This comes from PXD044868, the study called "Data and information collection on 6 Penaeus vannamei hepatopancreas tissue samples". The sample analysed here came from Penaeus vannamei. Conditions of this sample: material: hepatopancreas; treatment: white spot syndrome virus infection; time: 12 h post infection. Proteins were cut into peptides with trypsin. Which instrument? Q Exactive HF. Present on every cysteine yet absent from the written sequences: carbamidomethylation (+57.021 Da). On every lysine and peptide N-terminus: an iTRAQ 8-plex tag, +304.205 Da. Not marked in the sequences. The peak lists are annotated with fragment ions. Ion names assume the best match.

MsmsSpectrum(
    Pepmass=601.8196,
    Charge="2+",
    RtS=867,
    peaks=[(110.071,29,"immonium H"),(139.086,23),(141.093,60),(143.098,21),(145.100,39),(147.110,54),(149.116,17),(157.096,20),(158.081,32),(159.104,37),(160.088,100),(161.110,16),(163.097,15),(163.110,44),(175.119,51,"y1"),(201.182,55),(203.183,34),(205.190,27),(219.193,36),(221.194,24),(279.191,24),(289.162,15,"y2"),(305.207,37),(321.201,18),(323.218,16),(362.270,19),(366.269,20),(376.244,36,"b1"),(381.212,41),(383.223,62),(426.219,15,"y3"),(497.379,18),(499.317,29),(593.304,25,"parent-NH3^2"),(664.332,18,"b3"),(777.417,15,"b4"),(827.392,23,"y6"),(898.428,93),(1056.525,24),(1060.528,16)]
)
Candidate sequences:
  ACQLHNR [very high, 98%]
Elemental formula: C42[13C]7H83N18[15N]O14S
Precursor error: -3.8 ppm
Bond coverage: 5 of 6
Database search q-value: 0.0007
Neutral mass: 1201.625 Da
Cleavage: one end was not made by the enzyme
Order taken from the database: C2-Q3